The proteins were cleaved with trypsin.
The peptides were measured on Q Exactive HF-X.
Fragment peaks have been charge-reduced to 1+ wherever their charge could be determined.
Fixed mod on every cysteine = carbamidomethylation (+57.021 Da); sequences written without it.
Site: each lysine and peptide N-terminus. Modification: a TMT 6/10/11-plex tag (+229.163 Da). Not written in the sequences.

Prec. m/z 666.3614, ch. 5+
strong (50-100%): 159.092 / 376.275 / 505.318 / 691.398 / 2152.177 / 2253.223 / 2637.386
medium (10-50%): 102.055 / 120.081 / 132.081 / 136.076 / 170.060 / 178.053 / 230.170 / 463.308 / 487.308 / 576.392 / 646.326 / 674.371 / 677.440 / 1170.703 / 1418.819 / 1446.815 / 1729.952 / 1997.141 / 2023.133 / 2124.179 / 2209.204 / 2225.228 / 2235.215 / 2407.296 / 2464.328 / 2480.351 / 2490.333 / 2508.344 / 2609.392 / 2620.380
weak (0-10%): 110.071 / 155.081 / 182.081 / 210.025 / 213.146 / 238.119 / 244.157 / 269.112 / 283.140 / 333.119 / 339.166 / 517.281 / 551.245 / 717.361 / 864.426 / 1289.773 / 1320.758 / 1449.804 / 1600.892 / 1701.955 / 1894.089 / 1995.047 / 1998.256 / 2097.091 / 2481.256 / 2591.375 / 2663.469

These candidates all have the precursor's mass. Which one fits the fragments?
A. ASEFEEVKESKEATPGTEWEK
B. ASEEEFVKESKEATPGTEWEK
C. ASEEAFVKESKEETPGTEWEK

Final answer: C, ASEEAFVKESKEETPGTEWEK. Counting the matched b and y ions gives 9 for A, 10 for B and 16 for C.

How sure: almost certain
Assigned peaks: 102.055 imm E; 120.081 imm F; 155.081 internal PG; 159.092 imm W; 230.170 cleaved tag; 244.157 y2-18^2+; 376.275 y1; 487.308 y2-18; 505.318 y2; 517.281 b3; 646.326 b4; 674.371 y3-17; 691.398 y3; 717.361 b5; 864.426 b6; 1320.758 b8; 1449.804 b9; 1894.089 b11; 2023.133 b12; 2124.179 a13; 2152.177 b13; 2225.228 a14; 2235.215 b14-18; 2253.223 b14; 2407.296 b16; 2480.351 a17; 2490.333 b17-18; 2508.344 b17; 2609.392 a18; 2620.380 b18-17; 2637.386 b18